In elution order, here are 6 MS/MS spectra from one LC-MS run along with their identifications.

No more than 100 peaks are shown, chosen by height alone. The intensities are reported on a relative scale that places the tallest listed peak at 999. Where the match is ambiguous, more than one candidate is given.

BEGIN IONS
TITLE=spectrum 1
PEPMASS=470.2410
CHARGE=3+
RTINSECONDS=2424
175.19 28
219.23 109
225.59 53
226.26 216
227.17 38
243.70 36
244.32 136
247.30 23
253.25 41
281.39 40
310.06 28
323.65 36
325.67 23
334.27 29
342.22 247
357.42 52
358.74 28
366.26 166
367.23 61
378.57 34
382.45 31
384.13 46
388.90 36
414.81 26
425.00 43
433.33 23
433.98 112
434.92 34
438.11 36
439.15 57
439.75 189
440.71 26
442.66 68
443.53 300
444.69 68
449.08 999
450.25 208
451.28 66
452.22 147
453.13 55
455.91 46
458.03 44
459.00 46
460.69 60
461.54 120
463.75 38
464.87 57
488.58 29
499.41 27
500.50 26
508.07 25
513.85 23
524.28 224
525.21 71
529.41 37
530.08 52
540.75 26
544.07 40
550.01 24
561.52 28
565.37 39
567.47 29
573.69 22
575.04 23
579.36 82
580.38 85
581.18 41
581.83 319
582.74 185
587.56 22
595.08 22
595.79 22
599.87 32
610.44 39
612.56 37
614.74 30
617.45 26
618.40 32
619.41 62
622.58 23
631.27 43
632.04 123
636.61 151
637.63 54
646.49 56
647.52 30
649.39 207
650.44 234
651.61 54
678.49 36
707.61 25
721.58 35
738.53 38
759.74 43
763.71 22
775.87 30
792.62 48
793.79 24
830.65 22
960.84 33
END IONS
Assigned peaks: 175.19 -> y1+ +R, 579.36 -> y4+ +EFK, 650.44 -> y5+ +A, 524.28 -> y8++ +HFI, 581.83 -> y9++ +N(deam), 219.23 -> a2+, 651.61 -> y5+ 13C
Best match: M(ox)VN(deam)HFIAEFKR (0.95)

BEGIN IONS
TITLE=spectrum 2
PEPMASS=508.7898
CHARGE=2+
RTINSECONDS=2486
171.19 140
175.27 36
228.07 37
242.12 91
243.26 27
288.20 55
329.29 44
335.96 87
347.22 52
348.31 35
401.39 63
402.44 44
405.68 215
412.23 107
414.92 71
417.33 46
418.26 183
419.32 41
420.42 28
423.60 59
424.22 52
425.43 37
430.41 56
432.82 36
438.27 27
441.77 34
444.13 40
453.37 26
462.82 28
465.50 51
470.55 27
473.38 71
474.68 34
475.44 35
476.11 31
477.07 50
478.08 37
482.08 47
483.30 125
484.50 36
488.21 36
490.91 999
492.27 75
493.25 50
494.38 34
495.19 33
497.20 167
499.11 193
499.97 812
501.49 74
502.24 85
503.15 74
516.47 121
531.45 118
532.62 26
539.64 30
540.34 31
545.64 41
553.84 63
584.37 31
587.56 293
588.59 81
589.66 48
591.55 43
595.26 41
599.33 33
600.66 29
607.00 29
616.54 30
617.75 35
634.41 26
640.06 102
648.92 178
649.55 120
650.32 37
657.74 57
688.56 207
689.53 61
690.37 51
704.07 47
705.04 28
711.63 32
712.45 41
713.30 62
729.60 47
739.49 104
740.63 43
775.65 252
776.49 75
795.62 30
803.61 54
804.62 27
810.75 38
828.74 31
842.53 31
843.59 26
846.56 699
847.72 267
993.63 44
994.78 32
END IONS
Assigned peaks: 175.27 -> y1+ +R, 288.20 -> y2+ +I, 401.39 -> y3+ +L, 516.47 -> y4+ +D, 587.56 -> y5+ +A, 688.56 -> y6+ +T, 775.65 -> y7+ +S, 846.56 -> y8+ +A, 171.19 -> b2+ +AV, 242.12 -> b3+ +A, 329.29 -> b4+ +S, 430.41 -> b5+ +T, 501.49 -> b6+ +A, 616.54 -> b7+ +D, 729.60 -> b8+ +L, 842.53 -> b9+ +I, 335.96 -> y6-H2O++, 412.23 -> b5-H2O+, 483.30 -> b6-H2O+, 499.97 -> prec-H2O++, 588.59 -> y5+ 13C, 689.53 -> y6+ 13C, 776.49 -> y7+ 13C, 847.72 -> y8+ 13C
Best match: AVASTADLIR (0.99)

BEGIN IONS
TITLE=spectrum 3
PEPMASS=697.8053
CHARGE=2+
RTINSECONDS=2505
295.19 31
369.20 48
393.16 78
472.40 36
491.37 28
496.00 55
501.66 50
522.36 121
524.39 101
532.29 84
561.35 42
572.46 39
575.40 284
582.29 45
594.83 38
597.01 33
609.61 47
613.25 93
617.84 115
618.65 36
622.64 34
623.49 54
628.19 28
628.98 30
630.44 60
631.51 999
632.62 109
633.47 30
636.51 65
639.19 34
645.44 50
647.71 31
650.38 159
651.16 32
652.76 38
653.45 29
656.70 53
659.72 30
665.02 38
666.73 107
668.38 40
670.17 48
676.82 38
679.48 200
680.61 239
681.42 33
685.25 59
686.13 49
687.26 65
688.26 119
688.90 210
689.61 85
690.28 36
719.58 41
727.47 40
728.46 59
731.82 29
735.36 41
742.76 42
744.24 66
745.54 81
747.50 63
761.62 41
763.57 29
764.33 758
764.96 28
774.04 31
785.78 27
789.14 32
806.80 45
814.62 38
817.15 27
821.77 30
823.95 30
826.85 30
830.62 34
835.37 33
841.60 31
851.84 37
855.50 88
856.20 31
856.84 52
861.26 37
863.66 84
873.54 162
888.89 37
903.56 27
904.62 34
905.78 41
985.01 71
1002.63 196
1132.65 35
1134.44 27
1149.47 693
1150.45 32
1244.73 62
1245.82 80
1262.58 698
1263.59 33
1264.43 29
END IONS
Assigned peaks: 522.36 -> y4+, 650.38 -> y5+ +Q, 764.33 -> y6+ +N, 863.66 -> y7+ +V, 532.29 -> b5+, 631.51 -> b6+ +V, 745.54 -> b7+ +N, 873.54 -> b8+ +Q, 1002.63 -> b9+ +E, 1149.47 -> b10+ +F, 1262.58 -> b11+ +I, 613.25 -> b6-H2O+, 727.47 -> b7-H2O+, 728.46 -> b7-NH3+, 855.50 -> b8-H2O+, 1244.73 -> b11-H2O+, 1245.82 -> b11-NH3+, 688.90 -> prec-H2O++, 632.62 -> b6+ 13C, 1150.45 -> b10+ 13C, 1263.59 -> b11+ 13C
Best match: TGDEEVNQEFIN (0.99)

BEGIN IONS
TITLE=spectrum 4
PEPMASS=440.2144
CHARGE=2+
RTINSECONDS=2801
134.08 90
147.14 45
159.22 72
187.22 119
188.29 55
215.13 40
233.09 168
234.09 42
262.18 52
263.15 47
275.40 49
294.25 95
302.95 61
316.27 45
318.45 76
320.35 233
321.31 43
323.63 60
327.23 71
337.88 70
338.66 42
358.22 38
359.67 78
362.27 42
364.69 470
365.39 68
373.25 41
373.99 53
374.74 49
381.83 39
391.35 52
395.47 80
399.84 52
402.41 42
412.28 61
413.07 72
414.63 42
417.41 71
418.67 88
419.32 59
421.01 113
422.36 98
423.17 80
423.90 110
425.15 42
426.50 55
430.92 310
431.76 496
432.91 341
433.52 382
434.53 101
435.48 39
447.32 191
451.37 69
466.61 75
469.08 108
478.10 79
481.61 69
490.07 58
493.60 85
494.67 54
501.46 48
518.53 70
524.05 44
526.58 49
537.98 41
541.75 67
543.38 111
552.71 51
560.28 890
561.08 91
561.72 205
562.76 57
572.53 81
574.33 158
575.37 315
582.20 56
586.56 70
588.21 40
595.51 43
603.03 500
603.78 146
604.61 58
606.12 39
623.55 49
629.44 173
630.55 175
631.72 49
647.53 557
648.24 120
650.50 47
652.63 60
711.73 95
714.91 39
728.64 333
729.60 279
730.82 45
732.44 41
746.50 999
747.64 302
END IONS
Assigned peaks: 134.08 -> y1+ +D, 233.09 -> y2+ +V, 320.35 -> y3+ +S, 433.52 -> y4+ +L, 262.18 -> b2+ +NF, 447.32 -> b4+ +GQ, 560.28 -> b5+ +L, 647.53 -> b6+ +S, 746.50 -> b7+ +V, 629.44 -> b6-H2O+, 543.38 -> b5-NH3+ or y5-H2O+, 430.92 -> prec-H2O++, 434.53 -> y4+ 13C, 561.08 -> b5+ 13C, 747.64 -> b7+ 13C
Best match: NFGQLSVD (0.99)

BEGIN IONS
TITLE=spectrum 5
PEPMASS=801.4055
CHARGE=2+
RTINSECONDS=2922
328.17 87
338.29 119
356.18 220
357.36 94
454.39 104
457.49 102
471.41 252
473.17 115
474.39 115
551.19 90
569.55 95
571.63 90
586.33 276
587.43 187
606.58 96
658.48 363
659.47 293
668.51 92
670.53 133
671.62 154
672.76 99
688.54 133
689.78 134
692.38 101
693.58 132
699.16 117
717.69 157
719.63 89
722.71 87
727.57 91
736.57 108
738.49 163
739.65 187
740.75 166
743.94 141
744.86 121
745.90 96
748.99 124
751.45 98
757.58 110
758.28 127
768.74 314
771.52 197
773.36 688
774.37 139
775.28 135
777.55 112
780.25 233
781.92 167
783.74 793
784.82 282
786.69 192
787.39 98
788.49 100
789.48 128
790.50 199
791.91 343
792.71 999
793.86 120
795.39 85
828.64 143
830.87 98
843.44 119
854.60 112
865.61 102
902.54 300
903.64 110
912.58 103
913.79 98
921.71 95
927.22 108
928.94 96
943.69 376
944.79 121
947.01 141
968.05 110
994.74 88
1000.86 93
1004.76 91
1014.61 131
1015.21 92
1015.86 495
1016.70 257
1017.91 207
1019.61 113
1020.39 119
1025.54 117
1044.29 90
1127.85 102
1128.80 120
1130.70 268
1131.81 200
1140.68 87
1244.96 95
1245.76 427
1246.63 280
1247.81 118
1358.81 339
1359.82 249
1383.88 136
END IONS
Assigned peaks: 474.39 -> y4+, 658.48 -> y6+ +AL, 773.36 -> y7+ +D, 902.54 -> y8+ +E, 1015.86 -> y9+ +L, 1130.70 -> y10+ +D, 471.41 -> b4+, 586.33 -> b5+ +D, 828.64 -> b7+ +LE, 943.69 -> b8+ +D, 1014.61 -> b9+ +A, 1383.88 -> b12+ +LQQ, 454.39 -> b4-NH3+, 791.91 -> prec-H2O++, 774.37 -> y7+ 13C, 903.64 -> y8+ 13C, 944.79 -> b8+ 13C, 1016.70 -> y9+ 13C, 1131.81 -> y10+ 13C
Best match: N(deam)KLNDLEDALQQAK via the M+1 peak (0.85)

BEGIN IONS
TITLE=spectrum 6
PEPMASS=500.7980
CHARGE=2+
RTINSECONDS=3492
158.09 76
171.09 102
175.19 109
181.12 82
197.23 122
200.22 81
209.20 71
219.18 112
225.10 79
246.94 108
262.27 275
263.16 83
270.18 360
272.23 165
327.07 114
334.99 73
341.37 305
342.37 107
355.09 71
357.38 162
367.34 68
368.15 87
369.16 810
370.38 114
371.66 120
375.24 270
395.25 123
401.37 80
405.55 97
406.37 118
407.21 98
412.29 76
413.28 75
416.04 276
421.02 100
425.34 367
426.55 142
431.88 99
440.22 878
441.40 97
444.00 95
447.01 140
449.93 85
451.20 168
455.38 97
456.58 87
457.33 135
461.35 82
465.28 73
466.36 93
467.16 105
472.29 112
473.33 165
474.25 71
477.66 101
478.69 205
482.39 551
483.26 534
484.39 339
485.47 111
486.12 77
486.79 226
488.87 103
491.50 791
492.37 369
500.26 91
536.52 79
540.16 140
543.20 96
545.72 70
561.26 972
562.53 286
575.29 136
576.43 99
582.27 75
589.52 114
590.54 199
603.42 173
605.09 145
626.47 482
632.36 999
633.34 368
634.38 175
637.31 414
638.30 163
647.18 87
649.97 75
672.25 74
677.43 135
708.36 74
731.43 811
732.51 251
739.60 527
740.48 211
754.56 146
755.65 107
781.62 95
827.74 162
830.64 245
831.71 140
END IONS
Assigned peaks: 175.19 -> y1+ +R, 262.27 -> y2+ +S, 375.24 -> y3+ +L, 561.26 -> y4+ +W, 632.36 -> y5+ +A, 731.43 -> y6+ +V, 830.64 -> y7+ +V, 171.09 -> b2+ +GI, 270.18 -> b3+ +V, 369.16 -> b4+ +V, 440.22 -> b5+ +A, 626.47 -> b6+ +W, 739.60 -> b7+ +L, 158.09 -> y1-NH3+, 412.29 -> a5+, 491.50 -> prec-H2O++, 441.40 -> b5+ 13C, 633.34 -> y5+ 13C, 732.51 -> y6+ 13C, 740.48 -> b7+ 13C, 831.71 -> y7+ 13C
Best match: GIVVAWLSR (0.99)

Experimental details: Sample from Homo sapiens. Peptides were produced with trypsin as the protease. For these measurements the instrument was LTQ Orbitrap Velos and fragmentation was done by CID. MS2 resolution: low (0.5 m/z tolerance).